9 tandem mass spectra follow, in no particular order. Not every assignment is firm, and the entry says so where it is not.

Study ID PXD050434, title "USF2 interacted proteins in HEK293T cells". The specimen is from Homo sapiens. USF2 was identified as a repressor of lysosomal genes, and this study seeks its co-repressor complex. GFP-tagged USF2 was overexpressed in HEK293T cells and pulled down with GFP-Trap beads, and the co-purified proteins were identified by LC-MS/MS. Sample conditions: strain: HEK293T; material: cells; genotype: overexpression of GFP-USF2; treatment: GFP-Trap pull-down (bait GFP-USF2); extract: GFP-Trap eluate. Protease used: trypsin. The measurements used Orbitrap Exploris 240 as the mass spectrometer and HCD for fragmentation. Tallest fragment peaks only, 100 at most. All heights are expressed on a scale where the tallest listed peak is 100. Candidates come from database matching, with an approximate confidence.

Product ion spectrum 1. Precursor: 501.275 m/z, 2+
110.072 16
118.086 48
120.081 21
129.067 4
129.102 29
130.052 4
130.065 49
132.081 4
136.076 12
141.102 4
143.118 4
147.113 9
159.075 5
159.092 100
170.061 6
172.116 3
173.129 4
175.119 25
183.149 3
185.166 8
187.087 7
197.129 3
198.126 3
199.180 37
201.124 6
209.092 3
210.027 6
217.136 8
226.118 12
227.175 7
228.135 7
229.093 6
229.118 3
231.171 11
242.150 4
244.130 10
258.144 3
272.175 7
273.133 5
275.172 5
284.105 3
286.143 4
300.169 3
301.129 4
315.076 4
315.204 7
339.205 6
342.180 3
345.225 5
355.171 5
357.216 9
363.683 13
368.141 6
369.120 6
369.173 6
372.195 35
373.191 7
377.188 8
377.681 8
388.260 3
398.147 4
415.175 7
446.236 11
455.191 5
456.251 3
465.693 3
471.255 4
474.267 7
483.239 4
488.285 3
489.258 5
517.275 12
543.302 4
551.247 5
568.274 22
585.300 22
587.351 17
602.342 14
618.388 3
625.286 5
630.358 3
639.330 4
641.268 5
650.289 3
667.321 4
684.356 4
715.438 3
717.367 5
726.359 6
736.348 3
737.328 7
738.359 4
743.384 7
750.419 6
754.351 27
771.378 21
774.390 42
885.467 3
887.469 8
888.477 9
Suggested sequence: DKINNWIV
Match probability: 0.98
Molecular formula: C46H72N12O13
Intensity explained: 33%
Peaks accounted for:
118.086,y1
159.092,W immonium
226.118,b2-H2O
231.171,y2
244.130,b2
339.205,b3-H2O
342.180,internal INN
357.216,b3
377.188,b6-H2O^2
377.681,b6-NH3^2
415.175,internal NNW
471.255,b4
568.274,b5-NH3
585.300,b5
743.384,a6
754.351,b6-NH3
771.378,b6

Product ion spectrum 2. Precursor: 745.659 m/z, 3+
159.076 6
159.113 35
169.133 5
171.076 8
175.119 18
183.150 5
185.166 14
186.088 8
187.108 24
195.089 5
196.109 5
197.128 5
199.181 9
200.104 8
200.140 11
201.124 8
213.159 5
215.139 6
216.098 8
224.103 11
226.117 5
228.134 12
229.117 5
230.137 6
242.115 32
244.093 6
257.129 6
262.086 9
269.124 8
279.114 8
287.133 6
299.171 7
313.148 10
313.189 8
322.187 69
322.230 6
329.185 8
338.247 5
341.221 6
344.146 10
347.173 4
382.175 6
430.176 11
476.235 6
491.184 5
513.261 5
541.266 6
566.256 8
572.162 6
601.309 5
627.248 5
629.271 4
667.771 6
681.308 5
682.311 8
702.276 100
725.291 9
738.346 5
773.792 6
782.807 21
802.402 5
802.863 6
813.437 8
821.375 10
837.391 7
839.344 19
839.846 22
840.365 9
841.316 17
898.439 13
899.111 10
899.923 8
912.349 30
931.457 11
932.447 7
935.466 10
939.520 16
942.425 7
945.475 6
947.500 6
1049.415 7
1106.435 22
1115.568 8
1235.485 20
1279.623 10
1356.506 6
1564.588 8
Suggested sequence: ASTANLLDDVEGHAC(+57.02)DEDFR
Match probability: 0.99
Molecular formula: C91H139N27O37S
Intensity explained: 38%
Species: Homo sapiens
Peaks accounted for:
159.076,b2
175.119,y1
242.115,b3-H2O
269.124,internal TAN-H2O
287.133,internal TAN
299.171,internal ANL
313.148,b4-H2O
322.187,y2
341.221,internal NLL
344.146,internal LDD
541.266,b6-NH3
566.256,y4
667.771,y11^2
725.291,y12^2
773.792,y13-H2O^2
782.807,y13^2
839.344,y14^2
839.846,y14^2 isotope
841.316,y6
912.349,y7
1049.415,y8
1106.435,y9
1235.485,y10
1564.588,y13

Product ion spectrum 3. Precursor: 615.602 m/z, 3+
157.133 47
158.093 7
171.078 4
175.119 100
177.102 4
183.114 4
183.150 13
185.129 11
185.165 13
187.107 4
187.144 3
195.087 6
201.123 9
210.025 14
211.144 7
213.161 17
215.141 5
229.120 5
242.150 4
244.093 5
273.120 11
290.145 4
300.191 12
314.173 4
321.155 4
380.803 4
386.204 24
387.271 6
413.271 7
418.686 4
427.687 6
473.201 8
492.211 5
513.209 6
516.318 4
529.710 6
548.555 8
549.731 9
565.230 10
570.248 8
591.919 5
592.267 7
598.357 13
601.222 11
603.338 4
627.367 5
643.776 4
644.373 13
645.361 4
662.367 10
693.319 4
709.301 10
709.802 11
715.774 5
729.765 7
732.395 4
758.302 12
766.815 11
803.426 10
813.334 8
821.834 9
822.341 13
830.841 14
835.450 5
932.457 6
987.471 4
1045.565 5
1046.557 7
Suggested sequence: AIQDMFPNMDQEVIR with a calcium ion in place of two protons (+37.947 Da); the site is not settled
Match probability: 0.90
Species: Homo sapiens
Peaks accounted for:
157.133,a2
158.093,y1-NH3
175.119,y1
185.129,b2
185.165,internal VI-CO
201.123,internal EV-CO
213.161,internal VI
229.120,internal EV
242.150,internal IQ
244.093,internal QD
314.173,y5-NH3^2
387.271,y3
513.209,y8-NH3^2
516.318,y4
570.248,y9^2
643.776,y10^2
644.373,y5
709.301,y11^2
709.802,y11^2 isotope
758.302,y12-NH3^2
766.815,y12^2
821.834,y13-H2O^2
822.341,y13-H2O^2 isotope
830.841,y13^2

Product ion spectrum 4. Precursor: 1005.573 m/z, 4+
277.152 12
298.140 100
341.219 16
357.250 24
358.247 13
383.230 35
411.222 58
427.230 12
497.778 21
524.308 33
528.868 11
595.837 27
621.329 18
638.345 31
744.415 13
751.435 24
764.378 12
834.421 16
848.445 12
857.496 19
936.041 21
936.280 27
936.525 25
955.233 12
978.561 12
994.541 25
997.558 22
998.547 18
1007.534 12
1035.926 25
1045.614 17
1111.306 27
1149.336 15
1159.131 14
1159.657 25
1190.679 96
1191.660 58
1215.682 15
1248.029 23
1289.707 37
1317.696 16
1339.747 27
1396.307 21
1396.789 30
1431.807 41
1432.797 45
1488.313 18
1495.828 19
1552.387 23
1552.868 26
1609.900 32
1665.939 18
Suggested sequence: YIPEAILNLQALTFLNISRNQLSTLPVHLC(+57.02)NLPLK via the M+2 peak
Match probability: 0.75
Other contenders: YIPEAILN(+0.98)LQALTFLNISRNQLSTLPVHLC(+57.02)NLPLK via the M+1 peak, probability 0.10
Species: Homo sapiens
Peaks accounted for, assuming the first:
277.152,b2
298.140,internal PEA
341.219,internal ILN
357.250,y3
411.222,internal IPEA
427.230,internal NLQA
497.778,y8^2
524.308,internal PEAIL
595.837,y10^2
744.415,y6
857.496,y7
994.541,y8
997.558,y26^3
1159.131,y20^2
1190.679,y10
1215.682,y21^2
1339.747,b12
1396.307,y24^2
1431.807,y25^2
1495.828,y26^2
1552.387,y27^2
1665.939,y29^2

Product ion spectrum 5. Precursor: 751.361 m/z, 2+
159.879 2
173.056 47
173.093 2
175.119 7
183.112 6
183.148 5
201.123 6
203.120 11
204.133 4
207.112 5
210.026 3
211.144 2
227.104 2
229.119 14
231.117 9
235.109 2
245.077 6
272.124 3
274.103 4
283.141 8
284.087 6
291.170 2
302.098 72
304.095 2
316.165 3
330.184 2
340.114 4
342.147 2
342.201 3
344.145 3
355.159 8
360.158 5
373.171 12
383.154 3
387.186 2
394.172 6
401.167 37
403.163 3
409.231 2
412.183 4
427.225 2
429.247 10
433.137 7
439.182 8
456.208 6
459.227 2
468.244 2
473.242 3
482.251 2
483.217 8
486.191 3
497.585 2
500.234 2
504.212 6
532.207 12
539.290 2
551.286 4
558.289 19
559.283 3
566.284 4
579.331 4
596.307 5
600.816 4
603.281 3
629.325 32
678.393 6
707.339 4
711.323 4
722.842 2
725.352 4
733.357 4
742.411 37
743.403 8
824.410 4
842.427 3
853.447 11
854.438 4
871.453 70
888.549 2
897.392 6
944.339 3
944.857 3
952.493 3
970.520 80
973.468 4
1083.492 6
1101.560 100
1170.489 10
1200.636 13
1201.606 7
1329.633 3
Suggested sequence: GDEVMVELAEN(-17.03)GKK
Match probability: 0.45
Peaks accounted for:
173.056,b2
201.123,internal EV-CO
203.120,internal VM-CO
229.119,internal EV
231.117,internal VM
245.077,internal DE
274.103,a3
283.141,internal N(-17.03)GK
284.087,b3-H2O
302.098,b3
330.184,internal VMV
342.147,internal EVM-H2O
342.201,internal VEL
344.145,internal DEV
360.158,internal EVM
373.171,a4
383.154,b4-H2O
401.167,b4
412.183,internal EN(-17.03)GK
427.225,y8-H2O^2
429.247,y4
459.227,internal EVMV
473.242,internal MVEL
504.212,a5
532.207,b5
551.286,y10^2
558.289,y5
600.816,y11^2
629.325,y6
742.411,y7
853.447,y8-H2O
871.453,y8
970.520,y9
1101.560,y10
1170.489,b11
1200.636,y11

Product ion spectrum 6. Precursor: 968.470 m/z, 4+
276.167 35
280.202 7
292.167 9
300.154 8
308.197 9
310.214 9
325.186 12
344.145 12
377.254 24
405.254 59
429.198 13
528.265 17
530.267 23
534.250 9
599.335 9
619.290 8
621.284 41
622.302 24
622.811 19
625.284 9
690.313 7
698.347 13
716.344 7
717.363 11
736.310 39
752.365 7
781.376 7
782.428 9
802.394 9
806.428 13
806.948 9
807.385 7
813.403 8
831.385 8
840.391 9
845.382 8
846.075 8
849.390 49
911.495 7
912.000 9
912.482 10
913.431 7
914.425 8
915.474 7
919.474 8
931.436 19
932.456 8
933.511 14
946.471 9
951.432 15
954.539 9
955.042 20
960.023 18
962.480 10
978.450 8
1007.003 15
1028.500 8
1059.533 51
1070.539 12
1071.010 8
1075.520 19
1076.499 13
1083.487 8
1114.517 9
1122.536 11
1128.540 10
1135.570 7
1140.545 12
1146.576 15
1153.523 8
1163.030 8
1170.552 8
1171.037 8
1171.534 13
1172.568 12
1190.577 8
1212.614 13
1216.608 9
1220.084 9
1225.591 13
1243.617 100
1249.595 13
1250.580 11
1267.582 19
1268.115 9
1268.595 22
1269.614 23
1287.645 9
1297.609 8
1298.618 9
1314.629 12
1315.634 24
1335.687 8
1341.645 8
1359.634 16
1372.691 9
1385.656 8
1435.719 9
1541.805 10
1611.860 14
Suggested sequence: ALDEVTSSQPPPLPPPPPPAQETQEPSPILDSEETR with an aluminium ion in place of three protons (+23.958 Da); the site is not settled
Match probability: 0.90
Species: Homo sapiens
Peaks accounted for:
276.167,y2
292.167,internal PPP
300.154,b3
308.197,internal PPL
344.145,internal DEV
429.198,b4
528.265,b5
530.267,y9^2
534.250,y4
621.284,y5
622.302,y11^2
698.347,b7-H2O
716.344,b7
736.310,y6
831.385,y7-H2O
849.390,y7
913.431,b9-H2O
914.425,b9-NH3
931.436,b9
962.480,y8
1028.500,b10
1059.533,y9
1114.517,y20-NH3^2
1128.540,y10-H2O
1146.576,y10
1163.030,y21-NH3^2
1171.534,y21^2
1220.084,y22^2
1225.591,y11-H2O
1243.617,y11
1268.595,y23^2
1335.687,b13

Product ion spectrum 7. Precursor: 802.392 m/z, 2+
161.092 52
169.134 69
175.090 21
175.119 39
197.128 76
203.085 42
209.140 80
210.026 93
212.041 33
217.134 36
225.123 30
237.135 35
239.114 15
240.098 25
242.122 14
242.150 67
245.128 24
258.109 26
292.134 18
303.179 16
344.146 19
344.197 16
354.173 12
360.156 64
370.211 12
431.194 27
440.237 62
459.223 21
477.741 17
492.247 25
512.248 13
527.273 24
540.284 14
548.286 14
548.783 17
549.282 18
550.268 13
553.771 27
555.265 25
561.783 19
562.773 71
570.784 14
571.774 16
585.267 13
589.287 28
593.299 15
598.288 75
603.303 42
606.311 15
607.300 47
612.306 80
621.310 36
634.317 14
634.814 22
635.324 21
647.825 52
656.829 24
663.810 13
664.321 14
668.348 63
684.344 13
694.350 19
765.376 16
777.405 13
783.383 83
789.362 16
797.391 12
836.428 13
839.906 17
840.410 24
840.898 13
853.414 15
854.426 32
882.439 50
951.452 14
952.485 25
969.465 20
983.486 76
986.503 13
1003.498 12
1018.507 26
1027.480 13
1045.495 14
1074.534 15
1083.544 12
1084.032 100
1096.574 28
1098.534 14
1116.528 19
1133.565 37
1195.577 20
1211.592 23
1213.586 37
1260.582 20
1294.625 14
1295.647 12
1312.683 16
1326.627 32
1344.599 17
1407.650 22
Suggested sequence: VPFDAATLHTSTAMAA
Match probability: 0.99
Molecular formula: C70H110N18O23S
Intensity explained: 26%
Peaks accounted for:
161.092,y2
169.134,a2
197.128,b2
258.109,internal DAA
292.134,y3
344.197,b3
360.156,internal PFD
431.194,internal PFDA
459.223,b4
512.248,b5-H2O
527.273,b10^2
561.783,b11-H2O^2
570.784,b11^2
612.306,b12-H2O^2
621.310,b12^2
647.825,b13-H2O^2
656.829,b13^2
684.344,b7-H2O
789.362,y8
952.485,b9
1003.498,y10
1074.534,y11
1260.582,y13
1294.625,b13-H2O
1407.650,y14

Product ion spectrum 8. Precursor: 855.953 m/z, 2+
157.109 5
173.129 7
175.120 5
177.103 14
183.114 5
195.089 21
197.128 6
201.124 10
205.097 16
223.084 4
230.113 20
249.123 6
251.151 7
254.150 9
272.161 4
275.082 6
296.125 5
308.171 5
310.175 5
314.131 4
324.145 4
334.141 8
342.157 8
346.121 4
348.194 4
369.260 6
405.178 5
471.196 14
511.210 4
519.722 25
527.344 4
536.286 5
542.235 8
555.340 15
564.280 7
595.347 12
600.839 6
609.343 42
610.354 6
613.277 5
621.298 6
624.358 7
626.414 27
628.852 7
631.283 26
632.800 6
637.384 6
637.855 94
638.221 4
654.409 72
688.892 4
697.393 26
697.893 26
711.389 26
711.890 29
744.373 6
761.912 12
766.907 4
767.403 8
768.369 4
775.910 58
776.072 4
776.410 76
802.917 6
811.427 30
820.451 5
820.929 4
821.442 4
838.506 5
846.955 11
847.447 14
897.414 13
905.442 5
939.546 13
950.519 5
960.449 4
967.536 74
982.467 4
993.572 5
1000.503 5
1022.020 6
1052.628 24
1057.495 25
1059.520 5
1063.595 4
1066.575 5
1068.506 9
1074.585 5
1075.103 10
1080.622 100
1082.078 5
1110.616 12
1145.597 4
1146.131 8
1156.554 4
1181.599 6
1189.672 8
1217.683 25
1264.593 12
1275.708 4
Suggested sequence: RLVWVPSELHGFEAA
Match probability: 0.99
Molecular formula: C80H119N21O21
Intensity explained: 69%
Species: Homo sapiens
Peaks accounted for:
177.103,internal GF-CO
195.089,internal HG
197.128,internal VP
205.097,internal GF
251.151,internal LH
308.171,internal LHG
334.141,internal GFE
342.157,internal HGF
369.260,b3
405.178,internal GFEA
471.196,internal HGFE
527.344,a4
555.340,b4
564.280,internal PSELH
609.343,b10^2
613.277,y6-H2O
621.298,internal PSELHG
626.414,a5
628.852,b11-H2O^2
631.283,y6
637.384,b5-NH3
637.855,b11^2
654.409,b5
711.389,b12^2
711.890,b12^2 isotope
744.373,y7
766.907,b13-H2O^2
767.403,b13-NH3^2
775.910,b13^2
776.410,b13^2 isotope
802.917,b14-NH3^2
811.427,b14^2
846.955,prec-H2O^2
939.546,a8
960.449,y9
967.536,b8
1052.628,a9
1057.495,y10
1063.595,b9-NH3
1080.622,b9
1156.554,y11
1217.683,b10

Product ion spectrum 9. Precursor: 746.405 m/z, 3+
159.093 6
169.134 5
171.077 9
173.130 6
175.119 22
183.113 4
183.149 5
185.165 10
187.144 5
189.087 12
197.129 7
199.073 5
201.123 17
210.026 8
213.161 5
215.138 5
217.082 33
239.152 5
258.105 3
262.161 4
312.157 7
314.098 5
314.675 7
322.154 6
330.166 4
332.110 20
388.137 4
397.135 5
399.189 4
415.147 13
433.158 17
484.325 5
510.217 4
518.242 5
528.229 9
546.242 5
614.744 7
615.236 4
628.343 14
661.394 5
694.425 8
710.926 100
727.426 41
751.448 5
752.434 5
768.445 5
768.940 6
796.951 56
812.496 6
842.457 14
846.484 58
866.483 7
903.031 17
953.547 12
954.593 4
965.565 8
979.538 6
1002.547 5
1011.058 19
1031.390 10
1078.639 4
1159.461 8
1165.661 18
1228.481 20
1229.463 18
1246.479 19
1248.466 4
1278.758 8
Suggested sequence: none found